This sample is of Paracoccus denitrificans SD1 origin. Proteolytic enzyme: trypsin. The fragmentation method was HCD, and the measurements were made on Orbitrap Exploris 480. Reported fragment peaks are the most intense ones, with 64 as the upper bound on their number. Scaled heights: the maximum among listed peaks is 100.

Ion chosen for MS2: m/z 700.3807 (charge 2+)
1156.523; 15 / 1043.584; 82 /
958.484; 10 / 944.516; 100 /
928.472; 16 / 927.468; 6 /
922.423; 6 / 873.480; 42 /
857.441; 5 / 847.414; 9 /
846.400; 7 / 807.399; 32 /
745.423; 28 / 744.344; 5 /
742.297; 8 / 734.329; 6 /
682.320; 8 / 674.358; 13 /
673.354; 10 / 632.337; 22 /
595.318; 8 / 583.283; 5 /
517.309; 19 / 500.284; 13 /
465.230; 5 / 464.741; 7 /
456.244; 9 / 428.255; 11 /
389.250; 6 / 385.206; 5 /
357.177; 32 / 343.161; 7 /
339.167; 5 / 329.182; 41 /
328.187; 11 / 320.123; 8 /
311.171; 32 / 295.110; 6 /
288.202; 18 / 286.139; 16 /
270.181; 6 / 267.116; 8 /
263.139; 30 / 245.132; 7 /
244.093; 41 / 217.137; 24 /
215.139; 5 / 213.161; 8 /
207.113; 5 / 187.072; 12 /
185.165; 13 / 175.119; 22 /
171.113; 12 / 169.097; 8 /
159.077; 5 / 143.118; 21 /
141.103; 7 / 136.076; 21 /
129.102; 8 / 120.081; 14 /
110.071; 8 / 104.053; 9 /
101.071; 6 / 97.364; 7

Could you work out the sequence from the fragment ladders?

Neutral precursor mass: 1398.747 Da, from m/z 700.3807 at charge 2+.

y ladder, read from the C-terminal end, beginning with water plus a proton (19.018):
y1 175.119: +156.101 = R
y2 288.202: +113.083 = L/I
y3 389.250: +101.048 = T
y4 517.309: +128.059 = Q
y5 632.337: +115.028 = D
y6 745.423: +113.086 = L/I
y7 873.480: +128.057 = Q
y8 944.516: +71.036 = A
y9 1043.584: +99.068 = V
Spacing between the final y ion and MH+: 356.17 = a gap, not read here

b series from the N-terminal end, starting value H+ (1.007):
b 187.072: +186.065 = maybe W, or A + D, or E + G; order not shown
b 244.093: +57.021 = G
b 357.177: +113.084 = L/I
b 456.244: +99.067 = V

These steps get as far as <gap 186.065>GLVAQLDQTLR, leaving the gaps open. Any L could be I.

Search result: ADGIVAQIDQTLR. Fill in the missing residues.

186.065 = AD (calculated 186.064)
Calculated mass 1398.747 Da; observed 1398.747 Da.

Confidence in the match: 99%
Peak identities:
m/z 175.119: y1
m/z 288.202: y2
m/z 389.250: y3
m/z 517.309: y4
m/z 632.337: y5
m/z 745.423: y6
m/z 873.480: y7
m/z 944.516: y8
m/z 1043.584: y9
m/z 187.072: b2
m/z 244.093: b3
m/z 357.177: b4
m/z 456.244: b5
m/z 500.284: y4-NH3
m/z 339.167: b4-H2O
m/z 159.077: a2
m/z 329.182: a4
m/z 143.118: GI-CO internal
m/z 171.113: GI internal
m/z 185.165: IV-CO internal
m/z 213.161: IV internal
m/z 215.139: TL internal
m/z 270.181: GIV internal
m/z 286.139: DGI internal
m/z 385.206: DGIV internal
m/z 101.071: Imm-Q
Looks chimeric with: MLSFDPDGYSLR (2+), giving b2 245.132, y5 595.318, y7 807.399, y8 922.423, y10 1156.523